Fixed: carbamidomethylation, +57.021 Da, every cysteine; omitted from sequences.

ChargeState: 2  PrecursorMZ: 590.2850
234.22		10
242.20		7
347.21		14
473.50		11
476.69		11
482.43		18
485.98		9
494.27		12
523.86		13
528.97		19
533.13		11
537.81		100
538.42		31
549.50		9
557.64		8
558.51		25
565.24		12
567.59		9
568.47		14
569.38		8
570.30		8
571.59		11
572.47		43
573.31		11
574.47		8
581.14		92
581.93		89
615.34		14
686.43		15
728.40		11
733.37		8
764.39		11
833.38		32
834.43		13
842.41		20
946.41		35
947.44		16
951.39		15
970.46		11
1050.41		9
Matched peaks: y(2) (234.22) | y(3) (347.21) | y(4) (494.27) | b(9)(2+) (537.81) | y(5) (565.24) | precursor-H2O(2+) (581.14) | b(5) (615.34) | b(6) (686.43) | b(7) (833.38) | b(7) M+1 (834.43) | b(8) (946.41) | b(8) M+1 (947.44) | y(8) (951.39)
ID: VEKEEAM[+15.9949]IQS
Confidence: near certain
Mods: oxidation on M7
Formula: C48H82N12O20S
Calculated monoisotopic mass: 1178.5489 Da
Intensity explained: 46%
Backbone bonds with an ion: 6 of 9
Precursor neutral mass: 1178.555 Da
Specificity: one end was not made by the enzyme
Residues whose order the peaks leave open: V1-E2, K3-E5

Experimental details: Experimental condition: run type: standard; material: synthetic tryptic peptide pool. The measurements used Orbitrap Fusion ETD as the mass spectrometer and CID for fragmentation. The fragment scans are low resolution (about ±0.5 m/z). The sample consists of synthetic peptides.